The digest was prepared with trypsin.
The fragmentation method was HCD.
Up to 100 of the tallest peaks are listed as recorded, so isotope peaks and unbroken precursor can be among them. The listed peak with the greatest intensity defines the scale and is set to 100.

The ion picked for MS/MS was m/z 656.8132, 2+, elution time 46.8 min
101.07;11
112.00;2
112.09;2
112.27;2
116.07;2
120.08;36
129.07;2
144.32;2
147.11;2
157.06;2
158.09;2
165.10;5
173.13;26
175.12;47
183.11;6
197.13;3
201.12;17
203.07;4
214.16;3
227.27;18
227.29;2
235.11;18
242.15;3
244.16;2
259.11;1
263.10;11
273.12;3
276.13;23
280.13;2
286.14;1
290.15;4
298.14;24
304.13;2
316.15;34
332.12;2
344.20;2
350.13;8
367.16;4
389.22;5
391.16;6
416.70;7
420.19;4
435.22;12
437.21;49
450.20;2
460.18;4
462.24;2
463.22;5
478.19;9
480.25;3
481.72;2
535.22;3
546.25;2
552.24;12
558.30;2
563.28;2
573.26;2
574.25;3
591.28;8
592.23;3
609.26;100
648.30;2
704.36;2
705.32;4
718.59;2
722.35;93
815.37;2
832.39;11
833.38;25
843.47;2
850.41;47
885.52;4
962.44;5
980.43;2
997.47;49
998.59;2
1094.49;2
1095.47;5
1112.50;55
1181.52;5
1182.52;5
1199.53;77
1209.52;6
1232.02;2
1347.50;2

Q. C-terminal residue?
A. Arginine (R)

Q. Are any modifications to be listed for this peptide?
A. Negative.

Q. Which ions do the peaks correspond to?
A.
609.26 y5
722.35 y6
1199.53 y10
1112.50 y9
437.21 y3
997.47 y8
175.12 y1
850.41 y7
120.08 imm F
316.15 b3
173.13 a2
833.38 y7-NH3
298.14 b3-H2O
276.13 int(FQ)
235.11 int(DF-CO)
201.12 b2
552.24 y4
435.22 a4
263.10 int(DF)
101.07 imm Q
832.39 y7-H2O
478.19 int(SDFQ)
591.28 b5
350.13 int(SDF)
416.70 y7-H2O^2+
391.16 int(DFQ)
183.11 b2-H2O
463.22 b4
1181.52 y10-H2O
1182.52 y10-H2O isotope
389.22 int(FQL)
1095.47 y9-NH3
290.15 y2
705.32 y6-NH3
203.07 int(SD)
420.19 y3-NH3
214.16 int(QL-CO)
592.23 y5-NH3
242.15 int(QL)
273.12 y2-NH3
535.22 y4-NH3
574.25 b5-NH3
563.28 a5
573.26 b5-H2O
112.09 imm R-NH3
332.12 int(SDF-H2O)
648.30 p-NH3^2+
158.09 y1-NH3
1094.49 y9-H2O
704.36 b6
286.14 int(LGD)

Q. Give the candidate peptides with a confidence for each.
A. ISDFQLGDFDR (99%)

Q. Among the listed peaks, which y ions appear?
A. y1, y2, y3, y4, y5, y6, y7, y8, y9 and y10.

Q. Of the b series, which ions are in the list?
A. b2, b3, b4, b5 and b6.